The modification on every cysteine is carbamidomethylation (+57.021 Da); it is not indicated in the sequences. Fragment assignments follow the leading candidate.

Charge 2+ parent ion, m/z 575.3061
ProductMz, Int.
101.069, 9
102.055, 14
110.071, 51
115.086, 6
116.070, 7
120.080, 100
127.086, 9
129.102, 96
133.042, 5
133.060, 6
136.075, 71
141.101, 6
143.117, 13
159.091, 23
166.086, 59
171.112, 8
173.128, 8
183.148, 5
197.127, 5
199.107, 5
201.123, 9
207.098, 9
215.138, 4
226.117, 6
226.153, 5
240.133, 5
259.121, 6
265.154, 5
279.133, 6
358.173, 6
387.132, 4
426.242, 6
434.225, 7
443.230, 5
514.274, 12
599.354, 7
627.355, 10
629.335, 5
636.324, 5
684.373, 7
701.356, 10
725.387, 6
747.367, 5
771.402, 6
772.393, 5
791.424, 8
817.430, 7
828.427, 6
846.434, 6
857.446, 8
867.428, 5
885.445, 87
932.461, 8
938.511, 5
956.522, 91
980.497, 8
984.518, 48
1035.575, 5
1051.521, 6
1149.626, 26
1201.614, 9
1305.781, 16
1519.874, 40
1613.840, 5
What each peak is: 166.086 -> y1 | 265.154 -> y2 | 636.324 -> y7 | 1035.575 -> y11 | 358.173 -> b5 | 514.274 -> b6 | 627.355 -> b7 | 684.373 -> b8 | 771.402 -> b9 | 828.427 -> b10 | 885.445 -> b11 | 443.230 -> b11(2+) | 984.518 -> b12 | 867.428 -> b11-H2O | 434.225 -> b11-H2O(2+) | 956.522 -> a12 | 120.080 -> immonium F
Assignment: GGGSVRIGSGGVF [0.99]
Mods: none; Precursor error: +3.3 ppm; Share of listed intensity explained: 44%; Bond coverage: 9 of 12; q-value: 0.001; Organism: Mus musculus; Measured neutral mass: 1148.598 Da; Residues the ladder does not order: G3-V5

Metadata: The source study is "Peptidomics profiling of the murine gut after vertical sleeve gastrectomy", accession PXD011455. The sample was sourced from Mus musculus. Recorded for this sample: extract: 80% acetonitrile supernatant, HLB solid phase extraction, reduced and alkylated peptides. Which protease was used? None; the peptides were measured undigested. Which instrument? Q Exactive.